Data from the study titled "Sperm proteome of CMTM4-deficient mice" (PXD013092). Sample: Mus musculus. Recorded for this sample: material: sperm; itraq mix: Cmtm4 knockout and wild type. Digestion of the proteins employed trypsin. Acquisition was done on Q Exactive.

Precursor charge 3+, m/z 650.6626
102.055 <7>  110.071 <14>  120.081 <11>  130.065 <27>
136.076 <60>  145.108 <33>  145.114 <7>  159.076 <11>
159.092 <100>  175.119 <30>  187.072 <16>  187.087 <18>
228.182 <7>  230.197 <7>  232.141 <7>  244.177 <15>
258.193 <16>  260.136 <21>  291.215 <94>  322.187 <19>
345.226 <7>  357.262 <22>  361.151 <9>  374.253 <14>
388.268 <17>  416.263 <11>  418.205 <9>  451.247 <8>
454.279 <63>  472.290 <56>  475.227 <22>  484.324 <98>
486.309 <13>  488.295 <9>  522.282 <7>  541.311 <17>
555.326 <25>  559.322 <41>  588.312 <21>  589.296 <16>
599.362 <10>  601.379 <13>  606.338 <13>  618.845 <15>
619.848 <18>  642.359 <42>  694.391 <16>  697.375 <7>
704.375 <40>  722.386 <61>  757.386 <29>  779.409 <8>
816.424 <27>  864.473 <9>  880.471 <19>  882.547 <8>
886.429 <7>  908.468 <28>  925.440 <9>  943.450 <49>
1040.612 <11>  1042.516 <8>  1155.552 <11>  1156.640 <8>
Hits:
1. (itraq4)-VLN(deam)SYWVGEDSTYK(itraq4) (0.99)
Calculated monoisotopic mass: 1948.9662 Da
Precursor mass error: -0.1 ppm
Intensity explained: 59%
Cleavages seen: 13 of 13
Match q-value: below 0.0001
Protein: Large ribosomal subunit protein eL15 (Rpl15, Q9CZM2)
Observed mass: 1948.966 Da
Ions assigned:
E immonium: 102.055
Y immonium: 136.076
intact tag: 145.108
int(GE-28): 159.076
W immonium: 159.092
int(GE): 187.072
b1: 244.177
y1: 291.215
b2: 357.262
y2: 454.279
b3: 472.290
b4-18: 541.311
y3: 555.326
b4: 559.322
y4: 642.359
a5: 694.391
b5-18: 704.375
b5: 722.386
y5: 757.386
a6: 880.471
y6: 886.429
b6: 908.468
y7-18: 925.440
y7: 943.450
y8: 1042.516